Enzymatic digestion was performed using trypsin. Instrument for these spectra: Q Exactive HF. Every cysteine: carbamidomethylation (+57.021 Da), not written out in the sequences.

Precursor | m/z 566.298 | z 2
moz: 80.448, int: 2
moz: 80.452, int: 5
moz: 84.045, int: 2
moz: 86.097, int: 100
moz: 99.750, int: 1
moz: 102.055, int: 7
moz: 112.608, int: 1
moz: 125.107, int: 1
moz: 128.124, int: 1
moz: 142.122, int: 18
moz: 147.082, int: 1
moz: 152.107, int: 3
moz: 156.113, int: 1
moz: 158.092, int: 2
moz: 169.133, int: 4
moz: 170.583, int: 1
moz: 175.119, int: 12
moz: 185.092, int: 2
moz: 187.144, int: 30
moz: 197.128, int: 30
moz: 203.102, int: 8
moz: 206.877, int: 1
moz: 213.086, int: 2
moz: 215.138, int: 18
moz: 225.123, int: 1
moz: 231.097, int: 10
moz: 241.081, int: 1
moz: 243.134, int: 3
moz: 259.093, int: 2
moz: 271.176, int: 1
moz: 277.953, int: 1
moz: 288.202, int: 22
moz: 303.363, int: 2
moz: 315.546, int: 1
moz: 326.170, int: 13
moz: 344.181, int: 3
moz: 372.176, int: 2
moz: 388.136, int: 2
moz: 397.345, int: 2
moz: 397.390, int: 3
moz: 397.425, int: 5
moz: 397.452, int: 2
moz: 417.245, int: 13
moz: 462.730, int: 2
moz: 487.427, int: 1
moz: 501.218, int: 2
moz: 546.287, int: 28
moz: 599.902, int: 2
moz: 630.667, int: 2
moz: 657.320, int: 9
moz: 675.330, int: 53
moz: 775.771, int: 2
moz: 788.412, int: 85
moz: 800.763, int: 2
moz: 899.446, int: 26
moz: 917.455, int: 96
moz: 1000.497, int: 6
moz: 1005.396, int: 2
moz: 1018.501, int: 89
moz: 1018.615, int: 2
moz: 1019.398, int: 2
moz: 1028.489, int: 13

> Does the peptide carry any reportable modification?
Modifications to report: none.

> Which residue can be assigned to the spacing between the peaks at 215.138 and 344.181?
Observed 129.043, residue mass 129.043, matched to glutamate (E).

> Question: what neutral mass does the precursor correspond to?
Neutral mass: 1130.581 Da; formula: (m/z − 1.00728) × 2.

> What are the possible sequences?
ITELEEELR
Assignment confidence: confident

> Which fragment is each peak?
175.12 -> y1 | 288.20 -> y2 | 417.25 -> y3 | 546.29 -> y4 | 675.33 -> y5 | 788.41 -> y6 | 917.46 -> y7 | 1018.50 -> y8 | 215.14 -> b2 | 344.18 -> b3 | 158.09 -> y1-NH3 | 271.18 -> y2-NH3 | 657.32 -> y5-H2O | 899.45 -> y7-H2O | 1000.50 -> y8-H2O | 197.13 -> b2-H2O | 326.17 -> b3-H2O | 187.14 -> a2 | 203.10 -> TE-CO internal | 213.09 -> TE-H2O internal | 225.12 -> EL-H2O internal | 231.10 -> TE internal | 241.08 -> EE-H2O internal | 243.13 -> EL internal | 259.09 -> EE internal | 372.18 -> ELE internal | 388.14 -> EEE internal | 501.22 -> ELEE internal | 84.05 -> immonium E-H2O | 86.10 -> immonium L/I | 102.06 -> immonium E

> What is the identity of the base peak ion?
The annotation at m/z 86.097 is immonium L/I, which stands for the immonium ion of leucine or isoleucine.